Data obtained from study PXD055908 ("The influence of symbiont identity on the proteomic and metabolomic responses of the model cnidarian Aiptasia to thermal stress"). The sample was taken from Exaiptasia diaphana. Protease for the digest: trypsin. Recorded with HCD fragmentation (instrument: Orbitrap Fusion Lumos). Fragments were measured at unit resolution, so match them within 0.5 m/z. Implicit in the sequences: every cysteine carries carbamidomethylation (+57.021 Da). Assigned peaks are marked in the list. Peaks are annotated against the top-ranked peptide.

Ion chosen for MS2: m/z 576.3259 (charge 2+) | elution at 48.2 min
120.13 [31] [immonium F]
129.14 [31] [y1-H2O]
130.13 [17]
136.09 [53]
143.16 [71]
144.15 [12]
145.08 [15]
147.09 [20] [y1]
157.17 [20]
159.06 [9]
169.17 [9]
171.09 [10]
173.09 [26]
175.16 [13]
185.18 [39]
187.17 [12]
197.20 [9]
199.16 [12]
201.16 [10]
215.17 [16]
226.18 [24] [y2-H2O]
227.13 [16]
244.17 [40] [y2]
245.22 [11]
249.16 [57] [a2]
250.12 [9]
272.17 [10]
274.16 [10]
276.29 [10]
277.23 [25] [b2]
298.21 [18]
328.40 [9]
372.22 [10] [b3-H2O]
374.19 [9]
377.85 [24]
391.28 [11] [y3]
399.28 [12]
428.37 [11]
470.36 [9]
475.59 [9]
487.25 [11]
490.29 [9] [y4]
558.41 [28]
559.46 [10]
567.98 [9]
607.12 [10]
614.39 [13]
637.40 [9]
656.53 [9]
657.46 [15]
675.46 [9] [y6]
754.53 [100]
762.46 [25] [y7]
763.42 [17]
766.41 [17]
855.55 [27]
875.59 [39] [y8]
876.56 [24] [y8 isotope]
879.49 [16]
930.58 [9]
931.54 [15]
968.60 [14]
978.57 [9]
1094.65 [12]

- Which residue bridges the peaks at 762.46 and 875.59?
  A difference of 113.13 is observed; it matches leucine or isoleucine (L/I), residue mass 113.08.

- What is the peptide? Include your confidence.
  YLLSGQVFPK 0.99